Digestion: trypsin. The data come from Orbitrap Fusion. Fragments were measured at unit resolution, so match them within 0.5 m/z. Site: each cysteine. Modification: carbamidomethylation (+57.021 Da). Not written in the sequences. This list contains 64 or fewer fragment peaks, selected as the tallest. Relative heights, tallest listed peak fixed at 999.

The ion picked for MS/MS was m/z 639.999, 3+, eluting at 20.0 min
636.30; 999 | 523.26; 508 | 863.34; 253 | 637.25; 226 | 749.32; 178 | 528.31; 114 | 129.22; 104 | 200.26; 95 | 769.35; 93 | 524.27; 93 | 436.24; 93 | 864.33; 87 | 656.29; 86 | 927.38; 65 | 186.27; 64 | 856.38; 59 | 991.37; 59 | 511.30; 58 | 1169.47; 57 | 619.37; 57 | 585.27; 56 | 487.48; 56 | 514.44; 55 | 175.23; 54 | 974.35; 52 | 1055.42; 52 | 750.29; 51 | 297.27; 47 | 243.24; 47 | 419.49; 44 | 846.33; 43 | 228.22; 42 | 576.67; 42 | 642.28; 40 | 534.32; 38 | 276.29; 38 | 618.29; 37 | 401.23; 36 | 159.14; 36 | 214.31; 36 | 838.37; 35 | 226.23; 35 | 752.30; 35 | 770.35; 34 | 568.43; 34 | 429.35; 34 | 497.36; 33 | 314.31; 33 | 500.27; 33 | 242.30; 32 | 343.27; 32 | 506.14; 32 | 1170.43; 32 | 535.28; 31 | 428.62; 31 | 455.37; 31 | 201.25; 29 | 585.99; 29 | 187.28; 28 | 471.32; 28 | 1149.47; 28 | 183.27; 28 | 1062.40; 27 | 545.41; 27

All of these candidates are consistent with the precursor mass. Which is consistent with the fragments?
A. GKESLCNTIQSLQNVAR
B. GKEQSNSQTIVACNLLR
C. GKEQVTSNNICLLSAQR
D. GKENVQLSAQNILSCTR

D - GKENVQLSAQNILSCTR.

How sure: 0.99
Fragment annotation: y1 175.23, b2 186.27, y2 276.29, y3 436.24, y4-NH3 506.14, b5-NH3 511.30, y4 523.26, y4 isotope 524.27, b5 or b10++ 528.31, b11++ 585.27, y5-H2O 618.29, y5 636.30, y5 isotope 637.25, b6 656.29, y6 749.32, y6 isotope 750.29, b7-NH3 752.30, b7 769.35, b7 isotope 770.35, y7-NH3 846.33, b8 856.38, y7 863.34, y7 isotope 864.33, b9 927.38, y8 991.37, b10 1055.42, y9 1062.40, y10 1149.47, b11 1169.47, b11 isotope 1170.43